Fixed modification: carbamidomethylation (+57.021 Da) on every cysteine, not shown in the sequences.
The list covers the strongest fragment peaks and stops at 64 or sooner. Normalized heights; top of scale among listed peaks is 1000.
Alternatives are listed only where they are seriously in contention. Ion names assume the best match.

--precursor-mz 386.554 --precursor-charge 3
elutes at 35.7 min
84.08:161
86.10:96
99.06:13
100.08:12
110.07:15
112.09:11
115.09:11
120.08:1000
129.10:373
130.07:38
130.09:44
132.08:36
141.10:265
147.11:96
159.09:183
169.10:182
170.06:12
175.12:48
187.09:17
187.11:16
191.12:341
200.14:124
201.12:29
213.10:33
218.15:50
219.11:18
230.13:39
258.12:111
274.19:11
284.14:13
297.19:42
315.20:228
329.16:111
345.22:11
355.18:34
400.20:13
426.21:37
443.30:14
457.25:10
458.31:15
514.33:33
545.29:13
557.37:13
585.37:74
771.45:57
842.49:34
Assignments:
147.11 → y1 +K
218.15 → y2 +A
315.20 → y3 +P
443.30 → y4 +K
514.33 → y5 +A
585.37 → y6 +A
771.45 → y7 +W
842.49 → y8 +A
219.11 → b2 +AF
129.10 → y1-H2O
130.09 → y1-NH3
200.14 → y2-H2O
201.12 → y2-NH3
297.19 → y3-H2O
191.12 → a2
141.10 → PA-CO internal
169.10 → PA internal
230.13 → AW-CO internal
258.12 → AW internal
329.16 → AWA internal
355.18 → PAW internal
400.20 → AWAA internal
426.21 → PAWA internal
457.25 → WAAK internal
84.08 → imm. K-NH3
120.08 → imm. F
159.09 → imm. W
ID: AFPAWAAKPAK
How sure: near certain, 99%
Mods: none
Calculated mass: 1156.6393 Da
Intensity explained: 90%
Cleavages seen: 9 of 10
Protein match: Succinate semialdehyde dehydrogenase (SAMN04488557_1913, A0A1I7NF50)
Residues: 58-68
Observed mass: 1156.640 Da

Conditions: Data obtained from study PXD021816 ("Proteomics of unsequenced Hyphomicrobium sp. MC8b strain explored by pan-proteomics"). The biological material was derived from Hyphomicrobium sp. MC8b. Experimental condition: strain: MC8b; material: cells; medium: mineral minimal medium; time: exponential phase; genome: PRJEB40967. Cleaved with trypsin. Acquisition instrument: Q Exactive HF.